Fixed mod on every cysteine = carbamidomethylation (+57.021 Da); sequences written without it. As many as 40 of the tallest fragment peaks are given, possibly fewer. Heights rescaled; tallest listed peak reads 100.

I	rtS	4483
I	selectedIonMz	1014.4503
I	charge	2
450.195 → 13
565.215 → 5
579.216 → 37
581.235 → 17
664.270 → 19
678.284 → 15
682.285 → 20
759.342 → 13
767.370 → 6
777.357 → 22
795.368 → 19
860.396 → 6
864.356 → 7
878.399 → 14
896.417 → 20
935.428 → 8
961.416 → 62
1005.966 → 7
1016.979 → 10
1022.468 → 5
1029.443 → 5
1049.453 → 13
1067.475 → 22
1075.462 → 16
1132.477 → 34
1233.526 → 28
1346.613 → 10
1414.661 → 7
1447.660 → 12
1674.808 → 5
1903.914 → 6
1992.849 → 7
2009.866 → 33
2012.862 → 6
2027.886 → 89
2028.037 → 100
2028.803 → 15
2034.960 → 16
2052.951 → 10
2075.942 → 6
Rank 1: SSFQMTLTGNPWVCDER
Estimated probability: 0.99
Mods: only the fixed ones; Theoretical neutral mass: 2026.8877 Da; Precursor mass error: -0.8 ppm; Cleavages seen: 10 of 16; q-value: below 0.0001; Protein match: LRRCT domain-containing protein (A0A8D0CR31); Location: 267-283; Neutral mass: 2026.886 Da; Order not fixed by the main ion series: S1-Q4, C14-R17
Identified fragments:
- precursor, 2027.886
- y7, 961.416
- y4, 579.216
- y9, 1132.477
- y10, 1233.526
- b7-18, 777.357
- b10, 1067.475
- b8, 896.417
- b6, 682.285
- b7, 795.368
- b6-18, 664.270
- b5, 581.235
- y8, 1075.462
- y5, 678.284
- b8-18, 878.399
- b4, 450.195
- b10-18, 1049.453
- y12, 1447.660
- y11, 1346.613
- b9-18, 935.428
- y6, 864.356
- a7, 767.370

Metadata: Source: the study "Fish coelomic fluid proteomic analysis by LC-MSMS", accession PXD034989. The protease here was trypsin. Source instrument: timsTOF Pro.